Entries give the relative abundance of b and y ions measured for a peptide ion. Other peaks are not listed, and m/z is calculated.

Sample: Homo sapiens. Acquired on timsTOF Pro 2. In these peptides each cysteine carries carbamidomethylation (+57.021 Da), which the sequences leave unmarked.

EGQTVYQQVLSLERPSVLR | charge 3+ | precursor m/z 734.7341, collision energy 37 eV
(315.130 340) "b3", (416.178 548) "b4", (634.888 243) "y11++",
(678.309 500) "b6", (698.917 999) "y12++", (762.946 375) "y13++",
(806.368 583) "b7", (844.478 846) "y14++", (894.012 770) "y15++",
(934.427 270) "b8", (944.536 395) "y16++"

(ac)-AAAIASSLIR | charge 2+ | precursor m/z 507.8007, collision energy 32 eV
(256.129 294) "b3", (288.203 107) "y2", (369.213 309) "b4",
(440.250 397) "b5", (488.319 206) "y4", (575.351 514) "y5",
(646.388 999) "y6", (759.472 397) "y7", (830.509 378) "y8",
(901.547 140) "y9"

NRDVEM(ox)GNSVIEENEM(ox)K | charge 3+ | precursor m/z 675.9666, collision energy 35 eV
(381.166 714) "b6++", (454.705 869) "y7++", (485.247 515) "b4",
(504.239 329) "y8++", (510.214 360) "b9++", (537.234 559) "y4",
(614.289 428) "b5", (616.290 366) "b11++", (666.276 559) "y5",
(761.325 447) "b6", (795.319 999) "y6", (818.346 372) "b7",
(878.374 56) "y15++", (908.403 862) "y7", (932.389 416) "b8",
(956.425 217) "y16++", (1007.471 379) "y8", (1019.421 379) "b9",
(1094.503 273) "y9", (1118.490 230) "b10", (1208.546 236) "y10",
(1231.574 428) "b11"

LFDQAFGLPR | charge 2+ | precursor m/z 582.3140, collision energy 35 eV
(272.172 272) "y2", (376.187 288) "b3", (385.256 500) "y3",
(442.277 524) "y4", (504.245 390) "b4", (575.282 280) "b5",
(589.346 999) "y5", (660.383 625) "y6", (788.441 516) "y7",
(903.468 743) "y8", (1050.537 414) "y9"

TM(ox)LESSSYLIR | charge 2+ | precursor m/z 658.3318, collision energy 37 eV
(249.090 476) "b2", (288.203 190) "y2", (491.217 291) "b4",
(564.350 369) "y4", (651.382 999) "y5", (738.414 404) "y6",
(825.446 684) "y7", (954.489 910) "y8", (1067.573 565) "y9"

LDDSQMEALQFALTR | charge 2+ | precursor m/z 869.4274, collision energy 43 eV
(344.145 430) "b3", (389.251 306) "y3", (431.177 547) "b4",
(460.288 299) "y4", (559.236 627) "b5", (607.356 510) "y5",
(690.276 999) "b6", (735.415 984) "y6", (819.319 306) "b7",
(848.499 335) "y7", (890.356 248) "b8", (919.536 744) "y8",
(1003.440 445) "b9", (1048.579 284) "y9", (1131.499 387) "b10",
(1179.619 438) "y10", (1307.678 66) "y11", (1349.604 489) "b12",
(1394.710 139) "y12", (1509.737 387) "y13"

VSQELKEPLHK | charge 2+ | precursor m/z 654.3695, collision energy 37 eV
(284.172 756) "y2", (444.209 730) "b4", (494.309 756) "y4",
(557.293 999) "b5", (623.351 551) "y5", (751.446 371) "y6",
(814.430 435) "b7", (864.530 230) "y7", (911.483 589) "b8",
(993.573 909) "y8", (1024.567 653) "b9", (1121.631 704) "y9"

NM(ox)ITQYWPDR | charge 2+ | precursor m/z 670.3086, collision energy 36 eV
(262.086 843) "b2", (375.170 440) "b3", (387.199 550) "y3",
(573.278 779) "y4", (736.341 999) "y5", (767.339 733) "b6",
(864.400 358) "y6", (965.448 697) "y7", (1078.532 312) "y8"